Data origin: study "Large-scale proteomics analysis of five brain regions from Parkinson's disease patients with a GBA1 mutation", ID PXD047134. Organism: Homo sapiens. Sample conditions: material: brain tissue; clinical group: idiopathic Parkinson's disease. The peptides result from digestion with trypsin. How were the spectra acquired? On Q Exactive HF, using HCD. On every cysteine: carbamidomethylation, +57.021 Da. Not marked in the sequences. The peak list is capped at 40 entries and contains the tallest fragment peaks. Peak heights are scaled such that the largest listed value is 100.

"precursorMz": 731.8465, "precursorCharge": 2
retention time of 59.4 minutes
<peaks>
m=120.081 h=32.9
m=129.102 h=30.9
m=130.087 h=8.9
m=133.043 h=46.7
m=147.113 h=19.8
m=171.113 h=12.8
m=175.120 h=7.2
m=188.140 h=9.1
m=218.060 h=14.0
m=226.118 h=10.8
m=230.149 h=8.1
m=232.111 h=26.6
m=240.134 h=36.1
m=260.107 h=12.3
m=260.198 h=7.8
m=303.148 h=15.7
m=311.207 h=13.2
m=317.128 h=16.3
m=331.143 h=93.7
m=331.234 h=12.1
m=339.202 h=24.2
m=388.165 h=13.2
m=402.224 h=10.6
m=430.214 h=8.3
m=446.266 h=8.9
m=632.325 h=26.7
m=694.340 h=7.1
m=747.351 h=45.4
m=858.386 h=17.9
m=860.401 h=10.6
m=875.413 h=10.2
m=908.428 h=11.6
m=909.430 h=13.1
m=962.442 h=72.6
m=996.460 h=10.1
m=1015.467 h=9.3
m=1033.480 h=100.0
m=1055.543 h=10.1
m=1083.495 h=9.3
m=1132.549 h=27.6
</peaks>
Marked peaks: 147.113 y1 +K | 260.198 y2 +I | 331.234 y3 +A | 446.266 y4 +D | 632.325 y6 +GE | 747.351 y7 +N[Deamidated] | 875.413 y8 +Q | 962.442 y9 +S | 1033.480 y10 +A | 1132.549 y11 +V | 171.113 b2 +LG | 331.143 b3 +C | 430.214 b4 +V | 129.102 y1-H2O | 130.087 y1-NH3 | 858.386 y8-NH3 | 1015.467 y10-H2O | 303.148 a3 | 218.060 int GC | 232.111 int CV-CO | 260.107 int CV | 317.128 int GCV | 388.165 int GCVA | 133.043 immonium C(cam)
Peptide matches: {"LGCVASQN[Deamidated]GEDAIK": "firm, 99%"}
PTMs: deamidation on N8 | Calculated mass: 1461.6770 Da | Bonds covered: 11 of 13